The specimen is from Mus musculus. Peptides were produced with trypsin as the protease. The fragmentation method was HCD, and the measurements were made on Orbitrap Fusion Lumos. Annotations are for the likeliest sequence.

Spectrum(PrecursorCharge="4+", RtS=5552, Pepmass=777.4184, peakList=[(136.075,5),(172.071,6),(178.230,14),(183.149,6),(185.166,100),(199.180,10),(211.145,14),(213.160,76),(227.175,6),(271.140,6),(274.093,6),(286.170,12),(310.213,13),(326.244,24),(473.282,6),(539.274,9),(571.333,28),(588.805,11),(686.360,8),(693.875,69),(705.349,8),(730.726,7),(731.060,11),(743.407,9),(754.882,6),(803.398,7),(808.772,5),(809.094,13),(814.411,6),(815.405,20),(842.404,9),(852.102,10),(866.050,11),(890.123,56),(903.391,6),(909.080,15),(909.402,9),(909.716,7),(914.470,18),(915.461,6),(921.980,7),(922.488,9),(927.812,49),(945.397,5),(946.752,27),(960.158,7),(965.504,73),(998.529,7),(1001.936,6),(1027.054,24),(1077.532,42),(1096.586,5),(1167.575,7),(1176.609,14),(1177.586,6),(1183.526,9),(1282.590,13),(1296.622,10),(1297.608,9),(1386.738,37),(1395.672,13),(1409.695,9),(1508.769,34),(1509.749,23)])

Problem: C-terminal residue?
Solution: That is arginine (R).

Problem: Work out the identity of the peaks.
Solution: 571.333 is y5, 286.170 is y5 2+, 686.360 is y6 +D, 815.405 is y7 +E, 914.470 is y8 +V, 1077.532 is y9 +Y, 539.274 is y9 2+, 1176.609 is y10 +V, 588.805 is y10 2+, 1386.738 is y12 +PL, 693.875 is y12 2+, 743.407 is y13 2+ +V, 921.980 is y16 2+ +N[Deamidated]EL, 1027.054 is y18 2+ +PL, 730.726 is y19 3+ +H, 890.123 is y23 3+, 927.812 is y24 3+ +L, 965.504 is y25 3+ +L, 998.529 is y26 3+ +V, 213.160 is b2 +IV, 326.244 is b3 +L, 1508.769 is b13, 754.882 is b13 2+, 185.166 is a2, 172.071 is GN internal, 183.149 is PL-CO internal, 199.180 is LL-CO internal, 211.145 is PL internal, 227.175 is LL internal, 310.213 is LVP internal, 136.075 is immonium Y, 731.060 is y19 3+ 13C, 922.488 is y16 2+ 13C

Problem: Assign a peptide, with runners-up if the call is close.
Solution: IVLLDESFHPLN[Deamidated]ELVPLVYVEDPKGNR
Probability: 0.95
Next best: n/a